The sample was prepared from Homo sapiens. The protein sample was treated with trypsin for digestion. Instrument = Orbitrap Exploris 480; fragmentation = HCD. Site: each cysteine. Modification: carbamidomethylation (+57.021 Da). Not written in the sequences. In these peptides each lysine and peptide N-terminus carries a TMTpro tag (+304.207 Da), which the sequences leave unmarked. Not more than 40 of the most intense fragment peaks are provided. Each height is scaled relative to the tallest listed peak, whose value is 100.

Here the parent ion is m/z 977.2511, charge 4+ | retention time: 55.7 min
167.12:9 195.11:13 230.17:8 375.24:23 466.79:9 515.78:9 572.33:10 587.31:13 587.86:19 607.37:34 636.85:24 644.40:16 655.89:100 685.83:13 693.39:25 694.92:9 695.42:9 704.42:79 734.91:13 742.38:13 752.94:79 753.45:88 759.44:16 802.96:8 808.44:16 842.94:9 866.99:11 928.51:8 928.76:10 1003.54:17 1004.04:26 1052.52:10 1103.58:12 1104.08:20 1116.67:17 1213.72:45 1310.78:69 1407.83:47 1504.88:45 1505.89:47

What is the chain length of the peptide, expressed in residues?
Residues: 27.

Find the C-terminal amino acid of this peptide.
It is arginine (R).

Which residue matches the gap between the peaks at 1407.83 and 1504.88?
The spacing comes out at 97.05. That corresponds to proline (P), residue mass 97.05.

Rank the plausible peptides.
S[+79.9663]KGS[+79.9663]LEITESQSADAEPPPPPKPDLSR, 99%

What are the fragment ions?
y9++	655.89
y11++ iso1	753.45
y10++	704.42
y11++	752.94
y9	1310.78
y10	1407.83
y11 iso1	1505.89
y11	1504.88
y8	1213.72
y8++	607.37
b7-H3PO4++	693.39
b6-H3PO4++	636.85
y3	375.24
y7	1116.67
b9-H3PO4++	808.44
int PP	195.11
b6++	685.83
y5	587.31
b7++	742.38
b14-H3PO4++	1052.52
b5-H3PO4++	572.33
b4-H3PO4++	515.78
int PP-CO	167.12

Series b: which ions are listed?
b6 and b7.

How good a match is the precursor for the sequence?
Using the theoretical m/z of 977.2493, one obtains an error of +1.8 ppm.